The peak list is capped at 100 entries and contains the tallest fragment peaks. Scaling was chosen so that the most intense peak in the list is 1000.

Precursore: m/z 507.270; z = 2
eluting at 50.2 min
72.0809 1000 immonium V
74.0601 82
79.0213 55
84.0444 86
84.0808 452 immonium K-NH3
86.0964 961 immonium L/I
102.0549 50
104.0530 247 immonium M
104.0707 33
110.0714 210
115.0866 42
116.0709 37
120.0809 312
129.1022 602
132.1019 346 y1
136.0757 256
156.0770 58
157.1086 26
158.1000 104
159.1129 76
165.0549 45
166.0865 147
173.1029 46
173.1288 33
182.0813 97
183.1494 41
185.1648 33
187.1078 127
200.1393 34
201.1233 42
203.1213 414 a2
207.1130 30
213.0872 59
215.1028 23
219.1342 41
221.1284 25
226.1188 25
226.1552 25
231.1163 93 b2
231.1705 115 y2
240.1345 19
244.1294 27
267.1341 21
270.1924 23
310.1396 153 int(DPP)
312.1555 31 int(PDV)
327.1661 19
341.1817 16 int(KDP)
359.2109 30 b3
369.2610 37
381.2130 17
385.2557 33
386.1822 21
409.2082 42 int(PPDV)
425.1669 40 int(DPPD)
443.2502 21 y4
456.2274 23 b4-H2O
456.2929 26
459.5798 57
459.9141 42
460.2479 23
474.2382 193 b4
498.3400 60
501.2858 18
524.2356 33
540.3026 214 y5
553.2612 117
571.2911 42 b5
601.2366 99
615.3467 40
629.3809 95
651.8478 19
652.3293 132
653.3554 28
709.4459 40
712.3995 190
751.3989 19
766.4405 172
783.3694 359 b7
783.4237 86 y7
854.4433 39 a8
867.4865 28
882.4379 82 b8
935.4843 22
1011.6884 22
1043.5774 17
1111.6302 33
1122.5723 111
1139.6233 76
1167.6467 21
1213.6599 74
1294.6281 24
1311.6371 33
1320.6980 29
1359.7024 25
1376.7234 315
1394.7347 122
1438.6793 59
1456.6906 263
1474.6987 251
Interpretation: MVKDPPDVL
Estimated confidence: 0.99
Protein match: Zinc finger RNA-binding protein (ZFR, Q96KR1)
Protein positions: 886-894
Measured neutral mass: 1012.525 Da

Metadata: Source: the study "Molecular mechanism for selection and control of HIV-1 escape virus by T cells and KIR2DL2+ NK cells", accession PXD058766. Organisms in this study: Homo sapiens and Human immunodeficiency virus 1. Experimental condition: strain: CD4.221-C*12:02; material: B lymphoblastoid cells; treatment: HIV-1 NL4-3 PolV472A infection; genotype: virus Pol V472A mutant; time: 3 days post infection; extract: HLA class I peptides (W6/32 immunoprecipitation); fraction: even fraction pool. Enzyme field: none; sample not digested. The data come from Q Exactive HF.